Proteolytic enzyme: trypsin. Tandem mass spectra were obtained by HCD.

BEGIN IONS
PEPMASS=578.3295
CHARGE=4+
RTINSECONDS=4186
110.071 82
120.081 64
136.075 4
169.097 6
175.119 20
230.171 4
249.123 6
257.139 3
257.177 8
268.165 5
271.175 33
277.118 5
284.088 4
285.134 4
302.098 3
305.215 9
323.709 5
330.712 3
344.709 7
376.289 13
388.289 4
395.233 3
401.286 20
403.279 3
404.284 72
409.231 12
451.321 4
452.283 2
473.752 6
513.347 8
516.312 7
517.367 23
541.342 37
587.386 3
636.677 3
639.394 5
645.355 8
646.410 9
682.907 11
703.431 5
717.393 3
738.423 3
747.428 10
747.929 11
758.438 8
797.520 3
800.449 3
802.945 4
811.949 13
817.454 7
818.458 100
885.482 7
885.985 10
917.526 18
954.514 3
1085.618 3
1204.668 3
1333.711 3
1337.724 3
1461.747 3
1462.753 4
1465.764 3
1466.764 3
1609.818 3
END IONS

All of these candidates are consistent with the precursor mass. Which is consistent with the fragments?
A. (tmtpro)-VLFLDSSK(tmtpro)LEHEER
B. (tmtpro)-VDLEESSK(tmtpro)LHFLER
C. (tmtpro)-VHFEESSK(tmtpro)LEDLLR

The answer is C. A count of matched b and y ions gives 3 for A, 2 for B and 17 for C.

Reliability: 99%
Peaks accounted for:
175.12: y1
401.29: y3
516.31: y4
645.36: y5
758.44: y6
639.39: y8(2+)
682.91: y9(2+)
747.43: y10(2+)
811.95: y11(2+)
885.48: y12(2+)
404.28: b1
541.34: b2
271.18: b2(2+)
344.71: b3(2+)
817.45: b4
409.23: b4(2+)
473.75: b5(2+)
738.42: y10-H2O(2+)
802.95: y11-H2O(2+)
376.29: a1
513.35: a2
249.12: int(FE-CO)
257.14: int(HF-CO)
277.12: int(FE)
285.13: int(HF)
110.07: immonium H
120.08: immonium F
305.22: cleaved tag
747.93: y10(2+) M+1
885.99: y12(2+) M+1